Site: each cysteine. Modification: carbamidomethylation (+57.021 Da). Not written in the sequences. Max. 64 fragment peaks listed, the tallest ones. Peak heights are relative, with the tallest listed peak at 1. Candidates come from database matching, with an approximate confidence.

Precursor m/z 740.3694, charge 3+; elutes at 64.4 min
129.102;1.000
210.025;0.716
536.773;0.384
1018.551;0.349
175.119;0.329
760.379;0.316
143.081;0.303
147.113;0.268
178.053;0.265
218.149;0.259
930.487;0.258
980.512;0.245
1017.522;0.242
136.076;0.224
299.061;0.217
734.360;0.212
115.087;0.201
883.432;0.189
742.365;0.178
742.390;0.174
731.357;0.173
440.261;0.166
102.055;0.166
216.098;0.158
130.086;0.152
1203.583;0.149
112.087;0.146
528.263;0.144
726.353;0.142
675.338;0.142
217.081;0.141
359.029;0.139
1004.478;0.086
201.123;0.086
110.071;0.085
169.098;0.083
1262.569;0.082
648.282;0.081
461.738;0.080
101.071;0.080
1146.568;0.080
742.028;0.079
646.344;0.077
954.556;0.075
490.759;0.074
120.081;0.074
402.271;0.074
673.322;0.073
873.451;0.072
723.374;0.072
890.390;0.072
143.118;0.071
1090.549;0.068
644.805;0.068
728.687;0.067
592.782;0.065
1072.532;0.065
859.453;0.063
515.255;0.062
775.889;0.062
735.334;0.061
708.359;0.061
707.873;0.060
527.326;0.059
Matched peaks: 101.071 (Imm-Q); 102.055 (Imm-E); 112.087 (Imm-R-NH3); 129.102 (y1-H2O); 130.086 (y1-NH3); 147.113 (y1); 201.123 (y2-NH3); 218.149 (y2); 402.271 (y4); 527.326 (b4); 528.263 (b9-NH3 2+); 536.773 (b9 2+); 592.782 (b10-NH3 2+); 644.805 (b11 2+); 646.344 (y6); 673.322 (b12 2+); 734.360 (parent-NH3 3+); 742.365 (y7-H2O); 760.379 (y7); 873.451 (y8); 930.487 (y9); 1017.522 (y10); 1072.532 (b9); 1146.568 (y11)
Sequence: RKELSQNTDESGLNDEAIAK picked at isotope +1
Confidence in the match: 90%
Runners-up: none in contention
Modified residues: none; Formula: C90H152N28O37; Theoretical neutral mass: 2217.0873 Da; Share of listed intensity explained: 43%; Cleavages seen: 10 of 19; Protein match: Replication factor C subunit 1 (RFC1, P35251); Location: 186-205; Neutral mass: 2218.086 Da (M+1 peak)

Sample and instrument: Species of origin: Homo sapiens. Sample conditions: strain: primary erythroid progenitor (CFU-E) cells; material: whole cell lysate; clinical group: healthy donor; treatment: unstimulated, growth factor deprived; method: label-free LC-MS/MS, Q Exactive. Digestion of the proteins employed trypsin. Spectra were acquired by HCD fragmentation.